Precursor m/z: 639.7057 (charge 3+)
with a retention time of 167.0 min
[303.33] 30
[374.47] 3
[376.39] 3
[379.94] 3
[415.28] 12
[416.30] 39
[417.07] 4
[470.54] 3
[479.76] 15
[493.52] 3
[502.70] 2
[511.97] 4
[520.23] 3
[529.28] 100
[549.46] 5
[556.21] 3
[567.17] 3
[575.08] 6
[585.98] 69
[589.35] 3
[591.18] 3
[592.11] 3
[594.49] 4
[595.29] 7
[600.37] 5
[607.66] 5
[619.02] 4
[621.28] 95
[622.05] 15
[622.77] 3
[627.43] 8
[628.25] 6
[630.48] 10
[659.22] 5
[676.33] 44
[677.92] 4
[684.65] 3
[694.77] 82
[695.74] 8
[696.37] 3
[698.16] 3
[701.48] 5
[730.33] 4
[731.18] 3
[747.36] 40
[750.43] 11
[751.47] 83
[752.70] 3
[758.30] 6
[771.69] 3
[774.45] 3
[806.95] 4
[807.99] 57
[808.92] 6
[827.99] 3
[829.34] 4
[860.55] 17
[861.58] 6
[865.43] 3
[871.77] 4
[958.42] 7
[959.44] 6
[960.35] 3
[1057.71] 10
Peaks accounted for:
303.33: y2
415.28: b6²⁺
416.30: y3
479.76: b7²⁺
529.28: y4
585.98: b9²⁺
600.37: b3
621.28: b10²⁺
676.33: y5
694.77: b11²⁺
701.48: b4
747.36: y6
751.47: b12²⁺
758.30: b5
807.99: b13²⁺
829.34: b6
860.55: y7
861.58: y7+i
958.42: b7
1057.71: b8
Candidate: (+229.16)-EQITGAEVLAFLLQR
Conf.: 99%
Mods: a TMT 6/10/11-plex tag on the N-terminus
Chemical formula: C84[13C]4H146N21[15N]O25
Precursor error: +1.0 ppm
Taxon: Paratrimastix pyriformis
Neutral mass: 1916.095 Da

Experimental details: The sample material stems from Paratrimastix pyriformis. Differential centrifugation fractions (9 pellets plus cytosol); SP3 trypsin digestion; TMT10plex labelling; pooled and high-pH reversed-phase fractionated into 8 fractions; nanoLC on 50 cm EASY-Spray column, Orbitrap Fusion SPS-MS3. Conditions of this sample: material: cells; tmt channels: differential centrifugation subcellular fractions (LOPIT). Proteolysis was carried out with trypsin. Instrument: Orbitrap Fusion; fragmentation: CID. Fragment m/z values are accurate only to about 0.5.